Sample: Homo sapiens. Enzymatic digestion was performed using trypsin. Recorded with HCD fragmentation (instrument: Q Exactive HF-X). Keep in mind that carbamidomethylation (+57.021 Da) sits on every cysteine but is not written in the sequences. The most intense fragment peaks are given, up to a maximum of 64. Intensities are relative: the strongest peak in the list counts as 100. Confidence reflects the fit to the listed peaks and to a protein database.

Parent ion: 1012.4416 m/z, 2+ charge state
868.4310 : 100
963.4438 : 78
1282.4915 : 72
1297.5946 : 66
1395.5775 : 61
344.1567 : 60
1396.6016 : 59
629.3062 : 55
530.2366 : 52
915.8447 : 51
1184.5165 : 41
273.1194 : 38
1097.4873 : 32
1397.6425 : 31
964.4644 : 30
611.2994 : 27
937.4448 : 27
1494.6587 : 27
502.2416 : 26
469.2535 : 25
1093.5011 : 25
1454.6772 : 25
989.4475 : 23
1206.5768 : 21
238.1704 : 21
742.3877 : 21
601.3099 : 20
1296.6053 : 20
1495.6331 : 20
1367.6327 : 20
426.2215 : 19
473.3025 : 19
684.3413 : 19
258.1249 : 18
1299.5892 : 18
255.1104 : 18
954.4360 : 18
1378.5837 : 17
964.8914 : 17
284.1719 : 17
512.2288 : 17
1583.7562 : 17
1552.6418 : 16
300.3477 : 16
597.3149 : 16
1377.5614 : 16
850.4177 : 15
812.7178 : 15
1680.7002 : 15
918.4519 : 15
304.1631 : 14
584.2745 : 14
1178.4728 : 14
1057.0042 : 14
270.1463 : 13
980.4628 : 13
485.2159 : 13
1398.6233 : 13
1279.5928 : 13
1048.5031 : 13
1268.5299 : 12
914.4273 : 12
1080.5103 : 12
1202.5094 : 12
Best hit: GSQAWVLSCS(+79.97)PSSQGQHK
Estimated probability: 98%
Other possibilities: nothing close
Molecular formula: C81H127N26O31PS
Calculated monoisotopic mass: 2022.8619 Da
Error: +3.3 ppm
Matched intensity: 59%
Backbone bonds with an ion: 11 of 17
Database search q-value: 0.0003
Protein: E3 ubiquitin-protein ligase RFWD3 (RFWD3, Q6PCD5)
Organism: Homo sapiens
Ions assigned: 284.1719: y2, 469.2535: y4, 597.3149: y5, 684.3413: y6, 868.4310: y8, 1282.4915: y11, 1395.5775: y12, 1494.6587: y13, 1680.7002: y14, 273.1194: b3, 344.1567: b4, 530.2366: b5, 629.3062: b6, 742.3877: b7, 989.4475: b9, 850.4177: y8-H2O, 937.4448: y9-H3PO4, 1097.4873: y10-H3PO4, 1184.5165: y11-H3PO4, 1297.5946: y12-H3PO4, 1377.5614: y12-H2O, 255.1104: b3-H2O, 512.2288: b5-H2O, 611.2994: b6-H2O, 502.2416: a5, 601.3099: a6, 963.4438: precursor-H3PO4 2+, 258.1249: int(AW)